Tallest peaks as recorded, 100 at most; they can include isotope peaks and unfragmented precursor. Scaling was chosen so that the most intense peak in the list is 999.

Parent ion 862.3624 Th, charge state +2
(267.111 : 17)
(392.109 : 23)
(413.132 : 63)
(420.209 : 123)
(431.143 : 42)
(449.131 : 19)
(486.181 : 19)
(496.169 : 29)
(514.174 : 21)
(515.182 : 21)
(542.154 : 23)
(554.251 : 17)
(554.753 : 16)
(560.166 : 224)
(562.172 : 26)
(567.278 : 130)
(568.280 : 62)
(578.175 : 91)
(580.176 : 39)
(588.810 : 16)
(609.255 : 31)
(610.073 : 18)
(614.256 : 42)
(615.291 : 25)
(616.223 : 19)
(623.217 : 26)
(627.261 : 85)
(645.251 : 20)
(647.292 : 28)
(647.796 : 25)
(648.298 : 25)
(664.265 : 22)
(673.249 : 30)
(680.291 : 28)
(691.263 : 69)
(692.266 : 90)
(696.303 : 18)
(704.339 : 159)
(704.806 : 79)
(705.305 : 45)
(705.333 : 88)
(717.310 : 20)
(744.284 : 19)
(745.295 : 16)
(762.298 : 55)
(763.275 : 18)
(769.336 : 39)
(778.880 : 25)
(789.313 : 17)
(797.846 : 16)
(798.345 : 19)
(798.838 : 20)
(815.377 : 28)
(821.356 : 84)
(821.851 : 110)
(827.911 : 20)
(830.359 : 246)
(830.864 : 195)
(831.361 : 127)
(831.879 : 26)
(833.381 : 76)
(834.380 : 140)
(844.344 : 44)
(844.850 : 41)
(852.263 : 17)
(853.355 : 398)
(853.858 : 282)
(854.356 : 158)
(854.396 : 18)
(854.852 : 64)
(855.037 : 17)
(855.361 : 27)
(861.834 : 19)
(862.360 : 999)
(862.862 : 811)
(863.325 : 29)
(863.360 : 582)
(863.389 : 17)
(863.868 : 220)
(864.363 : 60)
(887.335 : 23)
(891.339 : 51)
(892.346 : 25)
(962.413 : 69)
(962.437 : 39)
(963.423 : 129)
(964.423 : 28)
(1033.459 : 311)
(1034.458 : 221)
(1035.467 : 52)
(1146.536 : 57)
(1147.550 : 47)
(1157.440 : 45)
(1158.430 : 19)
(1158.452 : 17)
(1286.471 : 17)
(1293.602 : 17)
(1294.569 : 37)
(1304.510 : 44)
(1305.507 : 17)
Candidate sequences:
* EGEDM[Oxidation]IAEEHFGSEK | 0.99
Formula: C71H106N18O30S; Precursor mass error: +3.5 ppm; Intensity explained: 79%; Bond coverage: 12 of 14; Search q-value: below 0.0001; Species: Homo sapiens
Interpreted peaks: 420.209 -> y4, 567.278 -> y5, 704.339 -> y6, 833.381 -> y7, 962.413 -> y8, 1033.459 -> y9, 1146.536 -> y10, 647.292 -> y11++, 704.806 -> y12++, 769.336 -> y13++, 797.846 -> y14++, 431.143 -> b4, 578.175 -> b5, 691.263 -> b6, 762.298 -> b7, 891.339 -> b8, 1157.440 -> b10, 1304.510 -> b11, 789.313 -> b14++, 815.377 -> y7-H2O, 615.291 -> y11-CH4SO++, 696.303 -> y12-NH3++, 413.132 -> b4-H2O, 560.166 -> b5-H2O, 627.261 -> b6-CH4SO, 673.249 -> b6-H2O, 744.284 -> b7-H2O, 830.359 -> parent-CH4SO++, 853.355 -> parent-H2O++, 862.360 -> parent++, 267.111 -> int(EH), 449.131 -> int(GEDM[Oxidation]), 568.280 -> y5 iso1, 647.796 -> y11++ iso1, 648.298 -> y11++ iso2, 705.305 -> y12++ iso1, 798.345 -> y14++ iso1, 830.864 -> parent-CH4SO++ iso1, 831.361 -> parent-CH4SO++ iso2, 853.858 -> parent-H2O++ iso1, 854.356 -> parent-H2O++ iso2, 854.852 -> parent-H2O++ iso3, 862.862 -> parent++ iso1, 863.360 -> parent++ iso2, 863.868 -> parent++ iso3, 892.346 -> b8 iso1, 1034.458 -> y9 iso1, 1035.467 -> y9 iso2, 1158.452 -> b10 iso1, 1305.507 -> b11 iso1

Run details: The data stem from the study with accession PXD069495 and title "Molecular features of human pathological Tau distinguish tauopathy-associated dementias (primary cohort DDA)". The sample material stems from Homo sapiens. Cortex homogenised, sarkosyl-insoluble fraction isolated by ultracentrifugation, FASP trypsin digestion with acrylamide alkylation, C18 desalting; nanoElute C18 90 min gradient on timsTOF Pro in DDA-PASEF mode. The sample: material: cerebral cortex; clinical group: Alzheimer disease; extract: sarkosyl-insoluble fraction. Protease for the digest: trypsin. The spectra were recorded on timsTOF Pro.